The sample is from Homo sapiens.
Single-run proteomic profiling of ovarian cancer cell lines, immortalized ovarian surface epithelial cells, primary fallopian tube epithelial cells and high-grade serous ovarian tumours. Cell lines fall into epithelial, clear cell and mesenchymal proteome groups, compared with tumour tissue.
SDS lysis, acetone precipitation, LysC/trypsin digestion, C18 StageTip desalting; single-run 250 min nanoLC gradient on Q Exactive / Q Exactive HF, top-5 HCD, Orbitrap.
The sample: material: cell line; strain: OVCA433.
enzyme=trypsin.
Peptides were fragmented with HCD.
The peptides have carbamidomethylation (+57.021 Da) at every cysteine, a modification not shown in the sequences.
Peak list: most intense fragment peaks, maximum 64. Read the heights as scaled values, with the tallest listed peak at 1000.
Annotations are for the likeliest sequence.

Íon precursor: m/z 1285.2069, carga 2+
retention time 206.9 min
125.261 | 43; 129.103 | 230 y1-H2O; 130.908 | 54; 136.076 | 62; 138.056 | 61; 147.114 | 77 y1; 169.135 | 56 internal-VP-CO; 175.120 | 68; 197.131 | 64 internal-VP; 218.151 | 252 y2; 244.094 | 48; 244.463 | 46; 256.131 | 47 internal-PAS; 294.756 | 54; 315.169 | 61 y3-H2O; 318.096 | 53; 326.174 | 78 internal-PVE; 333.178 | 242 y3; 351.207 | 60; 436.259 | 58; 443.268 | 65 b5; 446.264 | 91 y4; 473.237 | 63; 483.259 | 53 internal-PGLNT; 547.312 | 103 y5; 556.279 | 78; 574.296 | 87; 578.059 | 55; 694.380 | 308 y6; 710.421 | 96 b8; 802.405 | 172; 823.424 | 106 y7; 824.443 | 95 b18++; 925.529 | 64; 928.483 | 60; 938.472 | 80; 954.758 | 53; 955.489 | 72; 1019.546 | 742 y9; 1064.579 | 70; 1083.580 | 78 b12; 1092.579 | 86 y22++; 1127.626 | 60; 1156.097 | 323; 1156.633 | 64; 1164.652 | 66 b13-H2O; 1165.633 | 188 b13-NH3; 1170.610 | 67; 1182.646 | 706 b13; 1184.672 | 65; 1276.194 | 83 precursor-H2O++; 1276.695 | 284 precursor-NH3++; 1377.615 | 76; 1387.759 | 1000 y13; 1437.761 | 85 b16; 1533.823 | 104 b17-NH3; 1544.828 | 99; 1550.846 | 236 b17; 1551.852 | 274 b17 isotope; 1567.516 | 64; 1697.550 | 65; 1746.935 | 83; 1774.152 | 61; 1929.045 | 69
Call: VKASGPGLNTTGVPASLPVEFTIDAK (99%)
Mods: none
Calculated mass: 2568.3799 Da
Precursor mass error: +7.5 ppm
Share of listed intensity explained: 70%
Cleavages seen: 15 of 25
Taxon: Homo sapiens